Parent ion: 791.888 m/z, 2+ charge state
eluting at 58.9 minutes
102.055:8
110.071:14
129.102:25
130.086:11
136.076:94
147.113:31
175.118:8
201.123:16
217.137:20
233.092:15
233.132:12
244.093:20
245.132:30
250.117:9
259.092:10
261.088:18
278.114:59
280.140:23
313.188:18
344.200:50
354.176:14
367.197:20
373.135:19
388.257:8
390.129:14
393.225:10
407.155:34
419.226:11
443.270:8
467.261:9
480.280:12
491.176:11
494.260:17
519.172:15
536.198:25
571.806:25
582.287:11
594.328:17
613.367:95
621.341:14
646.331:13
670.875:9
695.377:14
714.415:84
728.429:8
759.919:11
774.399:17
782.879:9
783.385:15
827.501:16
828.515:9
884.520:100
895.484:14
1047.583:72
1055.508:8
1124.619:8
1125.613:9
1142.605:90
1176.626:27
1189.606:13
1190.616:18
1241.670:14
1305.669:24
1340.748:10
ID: YNEEYGITPQQIK
Confidence: 99%
Alternative assignments: n/a
Chemical formula: C71H107N17O24
Calculated mass: 1581.7675 Da
Matched intensity: 58%
Protein: UvrABC system protein B (uvrB, A0AB37MAS1)
Protein positions: 577-589
Measured neutral mass: 1581.761 Da
Peaks accounted for: imm(E) = 102.055 | y1-H2O = 129.102 | y1-NH3 = 130.086 | imm(Y) = 136.076 | y1 = 147.113 | NE internal = 244.093 | a2 = 250.117 | EE internal = 259.092 | b2-NH3 = 261.088 | b2 = 278.114 | PQQ internal = 354.176 | NEE internal = 373.135 | y3 = 388.257 | b3-NH3 = 390.129 | b3 = 407.155 | PQQI internal = 467.261 | b4-NH3 = 519.172 | b4 = 536.198 | y5 = 613.367 | y6 = 714.415 | precursor-H2O²⁺ = 782.879 | precursor-NH3²⁺ = 783.385 | y7 = 827.501 | y8 = 884.520 | y9 = 1047.583 | y10 = 1176.626 | y11 = 1305.669

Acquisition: The digestion used trypsin. Setup: Orbitrap Exploris 480, HCD.